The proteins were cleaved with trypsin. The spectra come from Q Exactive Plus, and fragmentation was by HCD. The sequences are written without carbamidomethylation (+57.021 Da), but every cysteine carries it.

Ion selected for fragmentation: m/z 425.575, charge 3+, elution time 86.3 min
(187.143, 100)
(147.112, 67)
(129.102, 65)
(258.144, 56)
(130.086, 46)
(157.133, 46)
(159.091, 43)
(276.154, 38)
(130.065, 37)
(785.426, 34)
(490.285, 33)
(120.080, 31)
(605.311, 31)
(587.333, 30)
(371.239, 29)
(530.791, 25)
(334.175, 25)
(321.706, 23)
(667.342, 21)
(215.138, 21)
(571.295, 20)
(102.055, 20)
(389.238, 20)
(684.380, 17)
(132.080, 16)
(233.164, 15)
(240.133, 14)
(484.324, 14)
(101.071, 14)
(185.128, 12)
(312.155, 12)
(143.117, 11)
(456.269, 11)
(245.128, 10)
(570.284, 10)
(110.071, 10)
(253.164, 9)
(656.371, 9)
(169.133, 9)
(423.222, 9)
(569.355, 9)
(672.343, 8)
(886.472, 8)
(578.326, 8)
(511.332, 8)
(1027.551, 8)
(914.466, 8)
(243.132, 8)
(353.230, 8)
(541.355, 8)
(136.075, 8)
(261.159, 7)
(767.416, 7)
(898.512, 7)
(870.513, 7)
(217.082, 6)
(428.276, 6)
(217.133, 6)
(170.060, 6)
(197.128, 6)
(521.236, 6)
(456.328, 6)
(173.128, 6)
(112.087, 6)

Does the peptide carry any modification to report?
No reportable modification.

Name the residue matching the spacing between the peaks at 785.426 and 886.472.
Gap 101.046: threonine (T), residue mass 101.048.

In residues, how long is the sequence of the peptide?
Peptide length = 10 residues.

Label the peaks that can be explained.
y1 +K = 147.112; y2 +E = 276.154; y3 +L = 389.238; y4 +T = 490.285; y5 +D = 605.311; y8++ +RLW = 530.791; y9++ +L = 587.333; b2 +TL = 215.138; b3 +R = 371.239; b4 +L = 484.324; b6 +WD = 785.426; b7 +T = 886.472; y1-H2O = 129.102; y1-NH3 = 130.086; y2-H2O = 258.144; y9-H2O++ = 578.326; b2-H2O = 197.128; b3-H2O = 353.230; b6-H2O = 767.416; a2 = 187.143; a4 = 456.328; int DT = 217.082; int LE = 243.132; int RLW = 456.269; int LRLW = 569.355; int RLWD = 571.295; immonium E = 102.055; immonium R-NH3 = 112.087; immonium W = 159.091

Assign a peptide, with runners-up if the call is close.
1) TLRLWDTLEK, probability 0.99